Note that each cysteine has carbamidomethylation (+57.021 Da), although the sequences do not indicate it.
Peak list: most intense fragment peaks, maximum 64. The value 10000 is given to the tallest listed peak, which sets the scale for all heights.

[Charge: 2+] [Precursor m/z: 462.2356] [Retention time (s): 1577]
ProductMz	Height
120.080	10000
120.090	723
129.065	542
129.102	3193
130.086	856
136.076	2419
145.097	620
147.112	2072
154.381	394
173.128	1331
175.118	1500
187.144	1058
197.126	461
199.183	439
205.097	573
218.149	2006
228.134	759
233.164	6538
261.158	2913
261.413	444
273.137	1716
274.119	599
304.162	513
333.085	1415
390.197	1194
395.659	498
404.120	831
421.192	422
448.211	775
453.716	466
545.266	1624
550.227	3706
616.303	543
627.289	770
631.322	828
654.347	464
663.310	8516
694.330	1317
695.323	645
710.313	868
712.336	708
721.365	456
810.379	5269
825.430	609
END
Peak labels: 147.11 (y1 +K), 218.15 (y2 +A), 390.20 (y4 +GD), 550.23 (y5 +C), 663.31 (y6 +I), 810.38 (y7 +F), 261.16 (b2 +IF), 129.10 (y1-18), 130.09 (y1-17), 233.16 (a2), 274.12 (int. IC), 333.09 (int. CGD), 404.12 (int. CGDA), 120.08 (immonium F)
First choice: IFICGDAK
Est. probability: 99%
Modifications: only the fixed ones | Chemical formula: C41H66N10O12S | Mass error: -1.7 ppm | Explained intensity: 67% | Cleavages seen: 6 of 7 | Protein's organism: Caenorhabditis elegans | Residues whose order the peaks leave open: G5-D6

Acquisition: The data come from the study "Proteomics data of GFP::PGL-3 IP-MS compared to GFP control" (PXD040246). Derived from Caenorhabditis elegans. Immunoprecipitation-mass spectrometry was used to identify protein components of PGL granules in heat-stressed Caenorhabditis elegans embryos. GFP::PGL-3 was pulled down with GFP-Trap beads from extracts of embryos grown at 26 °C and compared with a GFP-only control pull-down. Sample conditions: material: embryos; treatment: heat stress (26 °C); extract: GFP-Trap immunoprecipitation. Peptides were generated by digestion with trypsin. How were the spectra acquired? On Orbitrap Exploris 480, using HCD.